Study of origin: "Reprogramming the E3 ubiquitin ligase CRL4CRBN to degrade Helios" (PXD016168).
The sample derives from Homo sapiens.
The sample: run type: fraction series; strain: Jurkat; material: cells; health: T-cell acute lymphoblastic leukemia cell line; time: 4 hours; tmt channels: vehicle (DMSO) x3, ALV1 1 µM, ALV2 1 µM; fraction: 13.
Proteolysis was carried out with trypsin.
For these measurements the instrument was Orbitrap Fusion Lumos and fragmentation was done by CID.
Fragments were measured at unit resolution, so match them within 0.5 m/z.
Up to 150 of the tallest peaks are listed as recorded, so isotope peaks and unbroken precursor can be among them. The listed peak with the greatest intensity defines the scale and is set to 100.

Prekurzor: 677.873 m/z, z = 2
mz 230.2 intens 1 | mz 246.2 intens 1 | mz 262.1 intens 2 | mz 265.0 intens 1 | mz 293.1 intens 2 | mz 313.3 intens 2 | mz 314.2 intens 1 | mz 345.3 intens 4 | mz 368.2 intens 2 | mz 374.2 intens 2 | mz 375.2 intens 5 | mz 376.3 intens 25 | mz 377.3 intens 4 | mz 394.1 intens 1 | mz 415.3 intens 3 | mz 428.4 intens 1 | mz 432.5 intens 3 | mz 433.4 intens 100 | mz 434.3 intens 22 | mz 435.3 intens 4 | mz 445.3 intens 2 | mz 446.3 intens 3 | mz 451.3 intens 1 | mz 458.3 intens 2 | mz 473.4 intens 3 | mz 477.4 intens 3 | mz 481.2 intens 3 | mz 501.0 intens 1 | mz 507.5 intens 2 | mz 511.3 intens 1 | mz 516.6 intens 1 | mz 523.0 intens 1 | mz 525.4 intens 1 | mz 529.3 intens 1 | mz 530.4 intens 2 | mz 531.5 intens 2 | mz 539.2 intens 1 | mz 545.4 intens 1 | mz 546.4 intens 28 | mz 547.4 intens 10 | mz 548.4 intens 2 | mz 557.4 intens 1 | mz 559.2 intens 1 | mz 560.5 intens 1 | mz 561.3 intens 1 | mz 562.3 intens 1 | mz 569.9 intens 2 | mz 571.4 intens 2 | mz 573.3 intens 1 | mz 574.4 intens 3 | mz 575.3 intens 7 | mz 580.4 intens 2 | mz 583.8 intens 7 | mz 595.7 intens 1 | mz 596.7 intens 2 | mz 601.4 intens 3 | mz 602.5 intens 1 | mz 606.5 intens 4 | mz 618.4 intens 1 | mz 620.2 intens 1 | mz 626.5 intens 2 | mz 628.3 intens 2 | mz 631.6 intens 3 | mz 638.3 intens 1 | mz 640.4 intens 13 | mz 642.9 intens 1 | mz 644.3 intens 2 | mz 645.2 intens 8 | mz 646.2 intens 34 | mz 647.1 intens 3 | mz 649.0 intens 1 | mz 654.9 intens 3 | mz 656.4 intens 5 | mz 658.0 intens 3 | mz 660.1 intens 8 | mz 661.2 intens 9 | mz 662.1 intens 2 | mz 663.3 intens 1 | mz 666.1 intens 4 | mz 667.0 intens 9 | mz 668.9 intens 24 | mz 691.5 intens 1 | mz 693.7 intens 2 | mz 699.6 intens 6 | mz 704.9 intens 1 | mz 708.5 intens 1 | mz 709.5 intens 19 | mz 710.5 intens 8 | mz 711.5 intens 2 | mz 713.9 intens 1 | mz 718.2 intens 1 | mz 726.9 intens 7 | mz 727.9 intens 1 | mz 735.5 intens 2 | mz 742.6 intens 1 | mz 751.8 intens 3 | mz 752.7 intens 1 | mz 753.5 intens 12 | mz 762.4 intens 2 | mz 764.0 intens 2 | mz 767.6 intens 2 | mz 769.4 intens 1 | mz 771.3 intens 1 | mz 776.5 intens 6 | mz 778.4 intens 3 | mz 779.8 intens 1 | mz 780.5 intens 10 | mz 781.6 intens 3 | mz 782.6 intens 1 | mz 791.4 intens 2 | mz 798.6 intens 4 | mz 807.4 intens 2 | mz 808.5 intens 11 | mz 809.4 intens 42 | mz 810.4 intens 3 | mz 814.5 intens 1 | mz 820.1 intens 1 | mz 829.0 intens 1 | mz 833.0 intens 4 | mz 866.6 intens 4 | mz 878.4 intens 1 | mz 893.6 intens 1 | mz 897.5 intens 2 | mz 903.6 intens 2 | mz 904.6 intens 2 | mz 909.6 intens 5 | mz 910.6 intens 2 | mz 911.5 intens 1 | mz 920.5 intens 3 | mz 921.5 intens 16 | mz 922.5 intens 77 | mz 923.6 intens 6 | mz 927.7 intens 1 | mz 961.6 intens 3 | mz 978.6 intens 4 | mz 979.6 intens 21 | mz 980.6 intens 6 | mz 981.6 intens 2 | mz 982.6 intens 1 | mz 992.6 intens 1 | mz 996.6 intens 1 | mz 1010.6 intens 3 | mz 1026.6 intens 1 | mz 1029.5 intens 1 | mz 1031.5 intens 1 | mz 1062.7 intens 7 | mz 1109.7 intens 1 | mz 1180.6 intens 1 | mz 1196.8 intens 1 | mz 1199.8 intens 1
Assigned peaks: y3 at 345.3, y4 at 458.3, y6 at 699.6, y7 at 798.6, y8 at 961.6, y9 at 1062.7, b5 at 656.4, b8 at 1010.6, y7-H2O at 780.5, b3-H2O at 376.3, p-H2O(2+) at 668.9, b3-H2O M+1 at 377.3
Proposed peptide: YETYVQLLVAR
Confidence: strong
Formula: C63H99N15O18 | Explained intensity: 12% | Bonds covered: 6 of 10